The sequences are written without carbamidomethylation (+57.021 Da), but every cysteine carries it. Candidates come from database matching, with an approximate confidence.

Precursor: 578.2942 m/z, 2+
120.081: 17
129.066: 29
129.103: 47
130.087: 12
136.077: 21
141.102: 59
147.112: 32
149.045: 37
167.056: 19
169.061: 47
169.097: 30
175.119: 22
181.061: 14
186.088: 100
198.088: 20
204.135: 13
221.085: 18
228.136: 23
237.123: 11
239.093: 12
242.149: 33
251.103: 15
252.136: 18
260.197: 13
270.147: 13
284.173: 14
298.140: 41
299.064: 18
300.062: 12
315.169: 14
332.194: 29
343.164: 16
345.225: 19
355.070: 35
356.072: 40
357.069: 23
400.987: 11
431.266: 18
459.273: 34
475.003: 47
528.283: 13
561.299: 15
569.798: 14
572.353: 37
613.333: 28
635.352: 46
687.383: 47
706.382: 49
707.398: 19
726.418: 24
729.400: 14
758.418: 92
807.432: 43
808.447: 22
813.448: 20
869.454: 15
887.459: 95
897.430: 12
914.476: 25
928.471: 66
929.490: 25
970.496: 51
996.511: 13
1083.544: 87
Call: GQYTAGFVQGK
Estimated confidence: 99%
Matched intensity: 29%
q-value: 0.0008
Order not shown by the fragments: G1-Q2, G6-F7
Assignments: 120.081 -> F immonium, 129.103 -> y1-18, 130.087 -> y1-17, 136.077 -> Y immonium, 147.112 -> y1, 169.061 -> b2-17, 186.088 -> b2, 204.135 -> y2, 315.169 -> y3-17, 332.194 -> y3, 431.266 -> y4, 561.299 -> y5-17, 635.352 -> y6, 706.382 -> y7, 807.432 -> y8, 970.496 -> y9

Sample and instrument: Proteolysis was carried out with trypsin. The fragmentation method was HCD, and the measurements were made on LTQ Orbitrap Elite.